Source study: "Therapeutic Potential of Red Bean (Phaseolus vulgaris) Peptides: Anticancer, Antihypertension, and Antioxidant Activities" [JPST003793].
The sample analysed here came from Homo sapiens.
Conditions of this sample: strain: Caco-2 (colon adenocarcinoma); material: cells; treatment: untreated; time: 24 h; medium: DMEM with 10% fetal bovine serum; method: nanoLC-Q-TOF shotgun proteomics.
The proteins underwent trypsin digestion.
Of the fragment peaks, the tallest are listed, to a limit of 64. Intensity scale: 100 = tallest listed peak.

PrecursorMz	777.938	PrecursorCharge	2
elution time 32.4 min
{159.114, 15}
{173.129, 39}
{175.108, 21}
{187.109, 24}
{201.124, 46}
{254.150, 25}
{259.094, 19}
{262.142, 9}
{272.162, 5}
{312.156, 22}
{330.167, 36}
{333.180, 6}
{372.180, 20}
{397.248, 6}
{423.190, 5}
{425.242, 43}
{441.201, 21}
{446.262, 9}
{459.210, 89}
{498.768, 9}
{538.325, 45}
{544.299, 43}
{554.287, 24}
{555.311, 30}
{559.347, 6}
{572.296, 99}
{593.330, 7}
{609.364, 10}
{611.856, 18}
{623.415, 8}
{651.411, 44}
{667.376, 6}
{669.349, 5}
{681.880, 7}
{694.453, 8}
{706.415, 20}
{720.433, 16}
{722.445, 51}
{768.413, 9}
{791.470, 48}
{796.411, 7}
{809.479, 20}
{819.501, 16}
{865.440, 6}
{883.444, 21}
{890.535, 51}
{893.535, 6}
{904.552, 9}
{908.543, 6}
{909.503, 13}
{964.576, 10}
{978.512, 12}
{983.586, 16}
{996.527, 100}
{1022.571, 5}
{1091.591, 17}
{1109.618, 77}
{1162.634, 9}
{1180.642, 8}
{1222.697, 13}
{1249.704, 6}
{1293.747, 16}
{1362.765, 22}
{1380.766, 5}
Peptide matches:
1) SLEELPVDIILASVG (0.99)
PTMs: none
Chemical formula: C70H119N15O24
Calculated monoisotopic mass: 1553.8552 Da
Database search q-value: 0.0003
Protein's organism: Homo sapiens
Neutral mass: 1553.861 Da
Peak labels: 159.114 [SV-CO internal], 173.129 [a(2)], 175.108 [y(2)], 187.109 [SV internal], 201.124 [b(2)], 254.150 [LAS-H2O internal], 259.094 [EE internal], 262.142 [y(3)], 272.162 [LAS internal], 312.156 [b(3)-H2O], 330.167 [b(3)], 333.180 [y(4)], 372.180 [LEE internal], 425.242 [LPVD internal], 441.201 [b(4)-H2O], 446.262 [y(5)], 459.210 [b(4)], 538.325 [PVDII internal], 544.299 [a(5)], 554.287 [b(5)-H2O], 559.347 [y(6)], 572.296 [b(5)], 651.411 [PVDIIL internal], 669.349 [b(6)], 768.413 [b(7)], 865.440 [b(8)-H2O], 883.444 [b(8)], 978.512 [b(9)-H2O], 983.586 [y(10)], 996.527 [b(9)], 1109.618 [b(10)], 1222.697 [b(11)], 1362.765 [b(13)-H2O], 1380.766 [b(13)]